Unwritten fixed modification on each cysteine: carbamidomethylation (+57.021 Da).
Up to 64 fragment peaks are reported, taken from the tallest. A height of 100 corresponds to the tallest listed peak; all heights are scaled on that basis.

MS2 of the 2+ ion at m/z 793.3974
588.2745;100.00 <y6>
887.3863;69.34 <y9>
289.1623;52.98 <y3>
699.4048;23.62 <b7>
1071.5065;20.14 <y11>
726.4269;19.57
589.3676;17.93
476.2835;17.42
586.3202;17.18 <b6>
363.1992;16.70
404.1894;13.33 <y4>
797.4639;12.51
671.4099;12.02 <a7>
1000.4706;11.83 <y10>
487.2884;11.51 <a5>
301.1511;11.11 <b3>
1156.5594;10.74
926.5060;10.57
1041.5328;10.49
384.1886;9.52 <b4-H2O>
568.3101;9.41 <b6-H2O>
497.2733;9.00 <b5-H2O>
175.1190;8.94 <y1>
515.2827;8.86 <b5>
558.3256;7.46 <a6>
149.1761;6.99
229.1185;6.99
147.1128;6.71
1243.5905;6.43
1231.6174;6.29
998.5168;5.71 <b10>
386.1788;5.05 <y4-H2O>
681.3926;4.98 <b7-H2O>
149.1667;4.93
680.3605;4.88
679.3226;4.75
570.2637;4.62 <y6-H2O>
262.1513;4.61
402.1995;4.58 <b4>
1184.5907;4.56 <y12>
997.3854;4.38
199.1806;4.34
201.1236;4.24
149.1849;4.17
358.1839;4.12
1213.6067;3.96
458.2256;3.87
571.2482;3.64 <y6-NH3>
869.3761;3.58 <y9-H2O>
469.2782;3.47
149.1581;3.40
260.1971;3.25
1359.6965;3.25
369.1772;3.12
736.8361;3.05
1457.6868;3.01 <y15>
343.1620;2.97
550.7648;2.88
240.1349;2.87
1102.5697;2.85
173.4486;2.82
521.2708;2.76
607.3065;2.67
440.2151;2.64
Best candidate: KGDTIAIPSDPSN[Deamidated]GGR (99%)
Precursor mass error: +3.7 ppm
Bonds covered: 10 of 15
Protein: NLPA lipoprotein (metQ, D5RAR6)
Location: 120-135
Organism: Fusobacterium nucleatum
Stretches of unproven order: G2-D3, P8-D10, P11-S12

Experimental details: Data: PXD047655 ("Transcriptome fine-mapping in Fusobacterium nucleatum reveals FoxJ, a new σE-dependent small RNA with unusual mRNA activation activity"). Species: Fusobacterium nucleatum subsp. nucleatum ATCC 23726. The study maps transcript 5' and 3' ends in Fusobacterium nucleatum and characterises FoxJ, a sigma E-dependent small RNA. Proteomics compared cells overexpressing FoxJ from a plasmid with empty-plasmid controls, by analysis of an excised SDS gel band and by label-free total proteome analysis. The sample: strain: ATCC 23726; material: cells; genome: NZ_CP028109.1. Digested with trypsin. Which instrument and fragmentation? Orbitrap Fusion and HCD.